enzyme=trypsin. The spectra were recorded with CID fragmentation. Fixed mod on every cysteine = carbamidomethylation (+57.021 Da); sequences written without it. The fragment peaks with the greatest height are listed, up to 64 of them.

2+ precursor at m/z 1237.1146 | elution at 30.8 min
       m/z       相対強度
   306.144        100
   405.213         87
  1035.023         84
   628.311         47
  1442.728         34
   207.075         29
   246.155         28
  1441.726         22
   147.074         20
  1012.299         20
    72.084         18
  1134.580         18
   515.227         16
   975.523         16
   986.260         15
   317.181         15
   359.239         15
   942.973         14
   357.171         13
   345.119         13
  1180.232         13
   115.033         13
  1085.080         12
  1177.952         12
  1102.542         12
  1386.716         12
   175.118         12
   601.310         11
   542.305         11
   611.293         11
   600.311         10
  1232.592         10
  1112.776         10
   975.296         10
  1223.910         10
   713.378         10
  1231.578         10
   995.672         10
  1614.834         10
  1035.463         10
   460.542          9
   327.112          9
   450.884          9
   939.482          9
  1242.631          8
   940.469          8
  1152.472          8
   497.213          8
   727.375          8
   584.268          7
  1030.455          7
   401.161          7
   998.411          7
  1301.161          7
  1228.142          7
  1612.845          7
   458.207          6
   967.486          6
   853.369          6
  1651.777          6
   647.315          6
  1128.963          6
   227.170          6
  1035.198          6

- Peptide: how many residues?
  The peptide has 22 residues.

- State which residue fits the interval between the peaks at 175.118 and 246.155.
  The two peaks differ by 71.037; this matches alanine (A), residue mass 71.037.

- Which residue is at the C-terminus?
  Residue: arginine (R).

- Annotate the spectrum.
  y1	175.118
y2	246.155
y3	359.239
y9	939.482
y10	1102.542
y11	1231.578
y13	1441.726
y17++	942.973
y19++	1035.023
b1	207.075
b2	306.144
b3	405.213
b11	1242.631
PSC-H2O internal	327.112
PSC internal	345.119
PSCL internal	458.207
PSCLG internal	515.227
PSCLGL internal	628.311
y13 isotope	1442.728

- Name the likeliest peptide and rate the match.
  * [+43.0058]-YVVPSCLGLPLEYGSYTTALAR, 90%